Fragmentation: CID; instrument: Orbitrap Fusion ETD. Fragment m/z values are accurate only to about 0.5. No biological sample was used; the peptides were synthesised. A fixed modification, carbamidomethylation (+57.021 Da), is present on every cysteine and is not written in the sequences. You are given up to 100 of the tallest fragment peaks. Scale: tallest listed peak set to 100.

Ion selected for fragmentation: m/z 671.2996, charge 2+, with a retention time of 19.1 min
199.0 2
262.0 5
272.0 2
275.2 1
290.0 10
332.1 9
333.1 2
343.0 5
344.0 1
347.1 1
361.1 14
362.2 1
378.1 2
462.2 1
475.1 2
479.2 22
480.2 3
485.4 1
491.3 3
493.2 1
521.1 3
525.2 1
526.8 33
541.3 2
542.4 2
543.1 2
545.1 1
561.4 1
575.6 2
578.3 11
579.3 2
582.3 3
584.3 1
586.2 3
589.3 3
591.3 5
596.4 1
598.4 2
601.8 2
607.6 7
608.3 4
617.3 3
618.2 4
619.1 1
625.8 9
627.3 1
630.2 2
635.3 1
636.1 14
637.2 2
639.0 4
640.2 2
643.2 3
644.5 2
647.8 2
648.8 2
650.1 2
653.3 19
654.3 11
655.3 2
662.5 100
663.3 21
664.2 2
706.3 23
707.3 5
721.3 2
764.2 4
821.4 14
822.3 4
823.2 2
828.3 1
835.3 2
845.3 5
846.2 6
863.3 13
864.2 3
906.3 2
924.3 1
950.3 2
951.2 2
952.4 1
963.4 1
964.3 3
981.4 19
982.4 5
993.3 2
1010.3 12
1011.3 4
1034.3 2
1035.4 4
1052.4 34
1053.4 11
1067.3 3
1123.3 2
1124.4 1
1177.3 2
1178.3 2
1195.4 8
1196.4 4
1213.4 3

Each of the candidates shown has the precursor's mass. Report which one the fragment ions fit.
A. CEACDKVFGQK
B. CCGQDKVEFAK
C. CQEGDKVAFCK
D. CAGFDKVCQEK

Result: A, CEACDKVFGQK. A count of matched b and y ions gives 21 for A, 8 for B, 9 for C and 8 for D.

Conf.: near certain
Annotation: 262.0 [a2], 290.0 [b2], 332.1 [y3], 343.0 [b3-H2O], 361.1 [b3], 362.2 [b3 isotope], 479.2 [y4], 480.2 [y4 isotope], 491.3 [y8 2+], 521.1 [b4], 526.8 [y9 2+], 578.3 [y5], 579.3 [y5 isotope], 591.3 [y10 2+], 618.2 [b5-H2O], 619.1 [b5-H2O isotope], 636.1 [b5], 637.2 [b5 isotope], 662.5 [parent-H2O 2+], 706.3 [y6], 707.3 [y6 isotope], 764.2 [b6], 821.4 [y7], 822.3 [y7 isotope], 835.3 [a7], 845.3 [b7-H2O], 846.2 [b7-NH3], 863.3 [b7], 864.2 [b7 isotope], 964.3 [y8-NH3], 981.4 [y8], 993.3 [b8-NH3], 1010.3 [b8], 1011.3 [b8 isotope], 1035.4 [y9-NH3], 1052.4 [y9], 1053.4 [y9 isotope], 1067.3 [b9], 1178.3 [b10-NH3], 1195.4 [b10], 1196.4 [b10 isotope]